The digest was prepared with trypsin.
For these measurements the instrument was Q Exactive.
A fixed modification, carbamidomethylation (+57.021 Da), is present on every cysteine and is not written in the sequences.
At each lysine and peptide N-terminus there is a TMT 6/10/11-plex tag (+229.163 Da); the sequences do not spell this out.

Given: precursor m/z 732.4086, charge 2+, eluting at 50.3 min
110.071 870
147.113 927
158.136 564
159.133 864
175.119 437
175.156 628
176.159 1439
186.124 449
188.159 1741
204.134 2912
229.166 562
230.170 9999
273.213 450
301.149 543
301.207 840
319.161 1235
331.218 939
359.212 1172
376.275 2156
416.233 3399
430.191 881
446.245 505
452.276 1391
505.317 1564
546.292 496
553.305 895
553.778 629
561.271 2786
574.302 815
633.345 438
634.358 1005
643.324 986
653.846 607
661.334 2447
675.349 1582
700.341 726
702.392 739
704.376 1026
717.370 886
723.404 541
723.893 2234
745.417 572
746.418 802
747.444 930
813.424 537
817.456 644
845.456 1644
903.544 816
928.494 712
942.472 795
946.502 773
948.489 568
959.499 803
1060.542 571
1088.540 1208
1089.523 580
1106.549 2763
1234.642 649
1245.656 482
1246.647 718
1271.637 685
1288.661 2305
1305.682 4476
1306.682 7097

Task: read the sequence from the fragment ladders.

The precursor m/z of 732.4086 at charge 2+ translates to a neutral mass of 1462.803 Da.

y ladder as read from the C-terminus, with water plus a proton (19.018) as the base:
y1 376.275: +357.257 = K(+229.16)
y2 505.317: +129.042 = E
y3 634.358: +129.041 = E
y4 747.444: +113.086 = L/I
y5 903.544: +156.100 = R
Final y -> MH+: 560.27 = an unresolved gap

Start at 1.007 (a proton) and follow the b series from the N-terminus:
b1 359.212: +358.205 = E with the terminal +229.16
b2 446.245: +87.033 = S
b3 561.271: +115.026 = D
b4 717.370: +156.099 = R
b6 959.499: +242.129 = possibly E + L/I
b7 1088.540: +129.041 = E
What remains between the final b ion and the whole peptide (MH+, less water)? 357.26 = K(+229.16)

It matches ESDRLEEK, which is 1462.803 Da by calculation. The ladders do not distinguish L from I.

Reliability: 0.99
Ion assignments:
230.170: cleaved tag
331.218: a1
359.212: b1
376.275: y1
446.245: b2
452.276: y5++
505.317: y2
553.305: y7++
561.271: b3
634.358: y3
700.341: b4-NH3
717.370: b4
723.404: precursor-H2O++
723.893: precursor-NH3++
747.444: y4
813.424: b5-NH3
903.544: y5
942.472: b6-NH3
959.499: b6
1060.542: a7
1088.540: b7